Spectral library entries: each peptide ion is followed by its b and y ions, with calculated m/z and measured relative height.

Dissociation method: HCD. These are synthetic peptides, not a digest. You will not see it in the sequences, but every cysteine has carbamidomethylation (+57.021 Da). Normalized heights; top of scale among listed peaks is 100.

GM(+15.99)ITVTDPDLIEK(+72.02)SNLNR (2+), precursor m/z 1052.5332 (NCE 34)
175.119 = 17 <y1>
205.064 = 36 <b2>
289.162 = 3 <y2>
318.148 = 9 <b3>
402.246 = 3 <y3>
419.196 = 16 <b4>
516.289 = 3 <y4>
518.264 = 3 <b5>
603.321 = 9 <y5>
685.867 = 2 <y11++>
803.437 = 13 <y6>
932.480 = 22 <y7>
1045.564 = 10 <y8>
1158.648 = 20 <y9>
1273.675 = 5 <y10>
1370.727 = 100 <y11>
1485.754 = 18 <y12>
1586.802 = 37 <y13>
1685.870 = 6 <y14>
1786.918 = 6 <y15>

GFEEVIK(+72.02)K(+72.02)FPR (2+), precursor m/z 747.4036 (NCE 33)
175.119 = 22 <y1>
205.097 = 41 <b2>
272.172 = 41 <y2>
334.140 = 19 <b3>
410.240 = 3 <y5++>
419.240 = 33 <y3>
463.182 = 18 <b4>
466.782 = 3 <y6++>
562.251 = 8 <b5>
619.356 = 50 <y4>
675.335 = 2 <b6>
819.472 = 79 <y5>
875.451 = 1 <b7>
932.556 = 100 <y6>
1031.625 = 49 <y7>
1160.667 = 33 <y8>
1289.710 = 15 <y9>

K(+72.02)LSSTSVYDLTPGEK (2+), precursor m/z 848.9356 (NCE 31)
147.113 = 21 <y1>
276.155 = 13 <y2>
314.207 = 53 <b2>
333.177 = 8 <y3>
380.198 = 2 <y7++>
401.239 = 43 <b3>
430.230 = 100 <y4>
461.729 = 3 <y8++>
488.271 = 2 <b4>
511.264 = 1 <y9++>
527.259 = 1 <b9++>
531.277 = 24 <y5>
554.780 = 2 <y10++>
583.801 = 2 <b10++>
644.361 = 14 <y6>
648.820 = 8 <y12++>
676.351 = 2 <b6>
759.388 = 9 <y7>
775.420 = 6 <b7>
922.452 = 25 <y8>
1053.510 = 1 <b9>
1108.552 = 16 <y10>
1209.600 = 5 <y11>
1267.642 = 1 <b11>
1296.632 = 9 <y12>
1383.664 = 42 <y13>
1496.748 = 3 <y14>

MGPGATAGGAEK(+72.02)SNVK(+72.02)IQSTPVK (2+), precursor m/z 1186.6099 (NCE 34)
147.113 = 28 <y1>
343.234 = 100 <y3>
414.181 = 28 <b5>
444.282 = 31 <y4>
531.314 = 29 <y5>
659.372 = 52 <y6>
772.456 = 33 <y7>
972.572 = 44 <y8>
1071.641 = 19 <y9>
1185.684 = 45 <y10>
1272.716 = 50 <y11>
1472.832 = 36 <y12>
1729.933 = 24 <y15>
1786.954 = 45 <y16>
1857.992 = 34 <y17>

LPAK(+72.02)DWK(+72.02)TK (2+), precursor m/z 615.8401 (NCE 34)
147.113 = 12 <y1>
211.144 = 9 <b2>
248.160 = 12 <y2>
282.181 = 3 <b3>
448.277 = 8 <y3>
475.253 = 3 <y6++>
482.297 = 3 <b4>
510.772 = 2 <y7++>
542.787 = 1 <b8++>
559.298 = 100 <y8++>
597.324 = 3 <b5>
634.356 = 18 <y4>
749.383 = 21 <y5>
949.499 = 27 <y6>
1020.536 = 45 <y7>
1117.589 = 17 <y8>

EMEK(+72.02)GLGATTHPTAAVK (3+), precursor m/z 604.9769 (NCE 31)
147.113 = 68 <y1>
246.181 = 16 <y2>
261.090 = 28 <b2>
317.218 = 6 <y3>
362.211 = 15 <y7++>
388.255 = 9 <y4>
390.133 = 8 <b3>
412.735 = 10 <y8++>
463.259 = 24 <y9++>
489.303 = 4 <y5>
498.777 = 18 <y10++>
527.288 = 100 <y11++>
583.830 = 35 <y12++>
586.356 = 92 <y6>
590.249 = 2 <b4>
612.341 = 97 <y13++>
647.271 = 3 <b5>
662.814 = 1 <b12++>
712.399 = 32 <y14++>
713.338 = 3 <b13++>
723.415 = 24 <y7>
760.355 = 7 <b6>
776.920 = 6 <y15++>
784.375 = 2 <b15++>
824.462 = 11 <y8>
925.510 = 22 <y9>
996.547 = 13 <y10>
1053.569 = 23 <y11>
1166.653 = 4 <y12>
1223.674 = 8 <y13>
1423.790 = 1 <y14>

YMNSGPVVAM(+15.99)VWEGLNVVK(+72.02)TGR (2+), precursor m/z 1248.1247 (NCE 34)
175.119 = 39 <y1>
232.140 = 19 <y2>
295.111 = 12 <b2>
333.188 = 26 <y3>
533.304 = 46 <y4>
632.373 = 26 <y5>
731.441 = 16 <y6>
845.484 = 21 <y7>
958.568 = 14 <y8>
1015.589 = 84 <y9>
1144.632 = 45 <y10>
1330.711 = 100 <y11>
1429.780 = 63 <y12>
1576.815 = 20 <y13>
1647.852 = 30 <y14>
1746.921 = 16 <y15>